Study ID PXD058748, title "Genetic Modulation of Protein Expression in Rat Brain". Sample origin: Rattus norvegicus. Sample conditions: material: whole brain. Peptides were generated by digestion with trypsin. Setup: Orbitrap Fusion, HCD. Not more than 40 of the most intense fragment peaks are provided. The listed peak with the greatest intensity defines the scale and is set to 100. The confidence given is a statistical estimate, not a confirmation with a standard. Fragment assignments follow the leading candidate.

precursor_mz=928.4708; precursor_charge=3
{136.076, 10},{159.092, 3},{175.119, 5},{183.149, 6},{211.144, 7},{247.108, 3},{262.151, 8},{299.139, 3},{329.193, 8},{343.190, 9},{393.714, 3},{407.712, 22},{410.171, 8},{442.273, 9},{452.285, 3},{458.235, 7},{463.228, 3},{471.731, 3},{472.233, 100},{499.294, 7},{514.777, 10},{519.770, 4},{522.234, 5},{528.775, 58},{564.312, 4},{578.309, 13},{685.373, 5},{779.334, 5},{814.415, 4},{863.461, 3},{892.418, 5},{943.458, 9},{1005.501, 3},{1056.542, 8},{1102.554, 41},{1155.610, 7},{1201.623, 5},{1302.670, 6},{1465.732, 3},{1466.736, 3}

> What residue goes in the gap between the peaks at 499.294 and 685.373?
The spacing of 186.079 matches tryptophan (W), whose residue mass is 186.079.

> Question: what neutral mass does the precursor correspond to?
The calculation (m/z − 1.00728) × 3 returns 2782.391 Da.

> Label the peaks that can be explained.
175.119 y1 +R; 262.151 y2 +S; 522.234 y4 +ME; 779.334 y6 +QE; 892.418 y7 +I; 1005.501 y8 +L; 1102.554 y9 +P; 1201.623 y10 +V; 1302.670 y11 +T; 1465.732 y12 +Y; 442.273 b1 +(tmtpro)-H; 499.294 b2 +G; 685.373 b3 +W; 343.190 b3^2; 814.415 b4 +E; 407.712 b4^2; 943.458 b5 +E; 472.233 b5^2; 1056.542 b6 +L; 528.775 b6^2; 1155.610 b7 +V; 578.309 b7^2; 463.228 b5-18^2; 519.770 b6-18^2; 183.149 int. PL-28; 211.144 int. PL; 452.285 int. PLIQ; 136.076 imm Y; 159.092 imm W; 1466.736 y12 iso1

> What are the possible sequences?
* (tmtpro)-HGWEELVYYTVPLIQEMESR (secure)

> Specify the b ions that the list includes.
b1, b2, b3, b4, b5, b6 and b7.